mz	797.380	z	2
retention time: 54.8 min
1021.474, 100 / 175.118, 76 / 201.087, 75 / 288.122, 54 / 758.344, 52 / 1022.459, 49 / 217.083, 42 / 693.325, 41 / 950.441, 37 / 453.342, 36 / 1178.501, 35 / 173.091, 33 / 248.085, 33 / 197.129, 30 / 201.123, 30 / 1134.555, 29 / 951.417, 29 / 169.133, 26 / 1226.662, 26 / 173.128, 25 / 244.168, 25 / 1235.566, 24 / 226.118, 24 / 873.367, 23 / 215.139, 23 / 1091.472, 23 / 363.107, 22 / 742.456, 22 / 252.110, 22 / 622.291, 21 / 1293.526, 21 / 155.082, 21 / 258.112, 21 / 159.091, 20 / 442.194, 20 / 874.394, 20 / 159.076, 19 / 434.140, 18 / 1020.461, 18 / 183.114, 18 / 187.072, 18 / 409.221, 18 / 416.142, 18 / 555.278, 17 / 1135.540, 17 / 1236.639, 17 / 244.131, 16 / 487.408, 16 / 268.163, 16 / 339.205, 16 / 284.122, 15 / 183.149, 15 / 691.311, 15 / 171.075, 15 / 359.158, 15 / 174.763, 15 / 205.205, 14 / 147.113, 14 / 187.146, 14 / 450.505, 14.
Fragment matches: y1+ +R (175.12), y5+ (622.29), y6+ +A (693.33), y8+ +QE (950.44), y9+ +A (1021.47), y10+ +L (1134.56), b2+ +TD (217.08), b3+ +A (288.12), b4+ +A (359.16), b5-H2O+ (442.19), b6-H2O+ (555.28), internal AAT-H2O (226.12), internal AAT (244.13), internal DAA (258.11)
ID: TDAATLAQEAGNFER (confidence 0.99)
PTMs: none | Molecular formula: C66H104N20O26 | Share of listed intensity explained: 32% | Bonds covered: 9 of 14 | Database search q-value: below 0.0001 | Source protein: ESAT-6-like protein EsxB (esxB, P9WNK5) | Location: 6-20 | Protein's organism: Mycobacterium tuberculosis | Observed mass: 1592.745 Da | Order taken from the database: T1-D2, Q8-E9, G11-E14

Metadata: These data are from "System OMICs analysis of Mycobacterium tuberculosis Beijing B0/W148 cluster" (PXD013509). Derived from Mycobacterium tuberculosis. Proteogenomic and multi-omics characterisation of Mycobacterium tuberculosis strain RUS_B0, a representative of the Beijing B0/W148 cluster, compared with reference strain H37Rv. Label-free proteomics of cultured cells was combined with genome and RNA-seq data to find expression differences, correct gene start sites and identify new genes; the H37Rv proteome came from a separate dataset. The enzyme used for digestion was trypsin. Mass spectrometer used: Q Exactive.